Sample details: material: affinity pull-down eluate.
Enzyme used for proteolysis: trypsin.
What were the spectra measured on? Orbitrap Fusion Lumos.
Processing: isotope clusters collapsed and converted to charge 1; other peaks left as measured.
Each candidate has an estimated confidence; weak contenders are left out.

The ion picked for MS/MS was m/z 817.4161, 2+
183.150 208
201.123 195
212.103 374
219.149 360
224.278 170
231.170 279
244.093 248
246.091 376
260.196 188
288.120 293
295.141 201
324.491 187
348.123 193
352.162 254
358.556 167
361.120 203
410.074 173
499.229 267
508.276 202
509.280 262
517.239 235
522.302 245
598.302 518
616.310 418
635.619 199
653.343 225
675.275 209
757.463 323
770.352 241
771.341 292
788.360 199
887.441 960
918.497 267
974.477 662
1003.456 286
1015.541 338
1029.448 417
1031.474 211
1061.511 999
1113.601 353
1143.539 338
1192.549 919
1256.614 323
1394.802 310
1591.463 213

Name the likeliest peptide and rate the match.
NMDAATALVGSGPAFVL
ID confidence: very high
Other candidates: none close

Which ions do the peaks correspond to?
y2 at 231.170; b2 at 246.091; b3 at 361.120; b7 at 675.275; b8-H2O at 770.352; b8-NH3 at 771.341; b8 at 788.360; b9 at 887.441; b11 at 1031.474; b14 at 1256.614

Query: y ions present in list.
y2.

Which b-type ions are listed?
b2, b3, b7, b8, b9, b11 and b14.

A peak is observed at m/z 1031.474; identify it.
m/z 1031.474 is due to b11, that is, the first 11 residues (NMDAATALVGS), charge 1+.

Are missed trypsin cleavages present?
Zero.